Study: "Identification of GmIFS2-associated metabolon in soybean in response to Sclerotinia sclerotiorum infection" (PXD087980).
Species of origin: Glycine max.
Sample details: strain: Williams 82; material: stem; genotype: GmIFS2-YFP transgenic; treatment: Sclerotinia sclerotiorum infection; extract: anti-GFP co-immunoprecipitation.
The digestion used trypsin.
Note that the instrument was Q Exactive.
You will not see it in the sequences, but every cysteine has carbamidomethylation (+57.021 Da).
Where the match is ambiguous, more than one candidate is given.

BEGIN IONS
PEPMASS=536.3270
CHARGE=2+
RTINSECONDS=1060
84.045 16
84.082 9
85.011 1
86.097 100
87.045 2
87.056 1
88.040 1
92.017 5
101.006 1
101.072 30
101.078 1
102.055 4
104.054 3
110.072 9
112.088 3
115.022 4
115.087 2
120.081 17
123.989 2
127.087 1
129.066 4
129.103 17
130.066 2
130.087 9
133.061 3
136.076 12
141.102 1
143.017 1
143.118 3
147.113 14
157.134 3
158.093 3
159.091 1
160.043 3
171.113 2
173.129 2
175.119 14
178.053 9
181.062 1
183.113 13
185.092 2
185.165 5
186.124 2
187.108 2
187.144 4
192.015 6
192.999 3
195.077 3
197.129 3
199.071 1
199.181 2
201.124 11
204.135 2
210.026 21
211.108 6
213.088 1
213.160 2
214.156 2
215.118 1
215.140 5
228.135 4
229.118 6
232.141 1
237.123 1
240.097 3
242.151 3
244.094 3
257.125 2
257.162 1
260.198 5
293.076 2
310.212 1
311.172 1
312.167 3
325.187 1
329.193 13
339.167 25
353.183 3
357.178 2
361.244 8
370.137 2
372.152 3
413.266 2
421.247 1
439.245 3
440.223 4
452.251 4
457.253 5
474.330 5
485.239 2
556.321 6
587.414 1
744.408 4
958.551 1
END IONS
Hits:
1. LDQQLITLK - 0.99
Chemical formula: C48H86N12O15
Calculated mass: 1070.6336 Da
Share of listed intensity explained: 50%
Bonds covered: 8 of 8
Order not fixed by the main ion series: none
Peak identities: y1 (147.113), y2 (260.198), y3 (361.244), y4 (474.330), y5 (587.414), y8 (958.551), b2 (229.118), b3 (357.178), b4 (485.239), y1-H2O (129.103), y1-NH3 (130.087), y7-H2O(2+) (413.266), b2-H2O (211.108), b3-H2O (339.167), a2 (201.124), internal DQQ (372.152), immonium Q-NH3 (84.045), immonium K-NH3 (84.082), immonium L/I (86.097), immonium D (88.040), immonium Q (101.072)